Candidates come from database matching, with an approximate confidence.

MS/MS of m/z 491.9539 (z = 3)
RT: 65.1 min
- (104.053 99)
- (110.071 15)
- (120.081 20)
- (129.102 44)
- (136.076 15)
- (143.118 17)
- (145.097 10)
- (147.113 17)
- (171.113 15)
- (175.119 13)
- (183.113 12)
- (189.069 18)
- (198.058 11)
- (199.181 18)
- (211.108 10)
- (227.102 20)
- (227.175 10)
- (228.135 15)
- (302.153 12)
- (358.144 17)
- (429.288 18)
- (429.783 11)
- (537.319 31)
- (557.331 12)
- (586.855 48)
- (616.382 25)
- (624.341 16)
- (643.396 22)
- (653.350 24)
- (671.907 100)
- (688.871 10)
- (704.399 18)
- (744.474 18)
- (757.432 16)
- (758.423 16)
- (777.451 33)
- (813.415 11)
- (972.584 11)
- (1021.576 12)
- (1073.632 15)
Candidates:
1) MGIVTDIKEALRK (99%)
Modifications: none
Precursor mass error: +0.9 ppm
Intensity explained: 56%
Backbone bonds with an ion: 8 of 12
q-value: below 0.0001
Protein's organism: Bacteroides intestinalis
Observed mass: 1472.840 Da
Order taken from the database: D6-I7, E9-R12
Peaks accounted for: y12^2+ at 671.907 | M immonium at 104.053 | y10^2+ at 586.855 | y1-H2O at 129.102 | y9^2+ at 537.319 | y5 at 616.382 | y11^2+ at 643.396 | y6 at 744.474 | b2 at 189.069 | y1 at 147.113 | int(GI-CO) at 143.118 | int(GI) at 171.113 | y9 at 1073.632 | b3 at 302.153 | y8 at 972.584

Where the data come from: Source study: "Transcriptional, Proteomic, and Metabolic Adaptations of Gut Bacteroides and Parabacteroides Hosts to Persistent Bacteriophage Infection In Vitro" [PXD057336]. Digestion protease: trypsin. Mass spectrometer Orbitrap Exploris 480, fragmentation HCD.